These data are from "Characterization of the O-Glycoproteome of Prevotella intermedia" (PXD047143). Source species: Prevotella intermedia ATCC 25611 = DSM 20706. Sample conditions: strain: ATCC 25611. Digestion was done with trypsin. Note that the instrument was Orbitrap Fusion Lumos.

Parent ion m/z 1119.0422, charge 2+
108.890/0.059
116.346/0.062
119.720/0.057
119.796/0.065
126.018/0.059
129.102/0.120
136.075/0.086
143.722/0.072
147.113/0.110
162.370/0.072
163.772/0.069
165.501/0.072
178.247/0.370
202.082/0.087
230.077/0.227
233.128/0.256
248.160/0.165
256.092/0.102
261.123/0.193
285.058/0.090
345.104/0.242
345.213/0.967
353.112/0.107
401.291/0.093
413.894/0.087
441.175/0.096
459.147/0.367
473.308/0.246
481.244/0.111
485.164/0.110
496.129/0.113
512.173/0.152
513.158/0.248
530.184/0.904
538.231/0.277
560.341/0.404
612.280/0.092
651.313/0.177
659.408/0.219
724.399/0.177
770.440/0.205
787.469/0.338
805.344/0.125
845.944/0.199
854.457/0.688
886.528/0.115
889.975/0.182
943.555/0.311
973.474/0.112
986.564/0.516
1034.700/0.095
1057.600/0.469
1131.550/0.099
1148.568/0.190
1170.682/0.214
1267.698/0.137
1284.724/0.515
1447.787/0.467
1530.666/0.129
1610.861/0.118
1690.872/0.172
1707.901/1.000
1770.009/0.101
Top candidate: DNDNAPYYNLNGVQVSKPTK
Posterior probability: 0.99
Formula: C97H149N27O34 | Calculated monoisotopic mass: 2236.0760 Da | Precursor mass error: -2.8 ppm | Share of listed intensity explained: 77% | Measured neutral mass: 2236.070 Da | Order taken from the database: D1-N2
Fragment ions: {"129.102": "y1-H2O", "136.075": "imm Y", "147.113": "y1", "202.082": "a2", "230.077": "b2", "233.128": "int(PY-CO)", "248.160": "y2", "261.123": "int(PY)", "345.104": "b3", "345.213": "y3", "441.175": "int(YYN)", "459.147": "b4", "473.308": "y4", "512.173": "b5-H2O", "513.158": "b5-NH3", "530.184": "b5", "538.231": "int(PYYN)", "560.341": "y5", "651.313": "int(PYYNL)", "659.408": "y6", "724.399": "y13++", "770.440": "y7-NH3", "787.469": "y7", "845.944": "y15-NH3++", "854.457": "y15++", "886.528": "y8", "889.975": "y16++", "943.555": "y9", "1057.600": "y10", "1170.682": "y11", "1267.698": "y12-NH3", "1284.724": "y12", "1447.787": "y13", "1610.861": "y14", "1690.872": "y15-NH3", "1707.901": "y15"}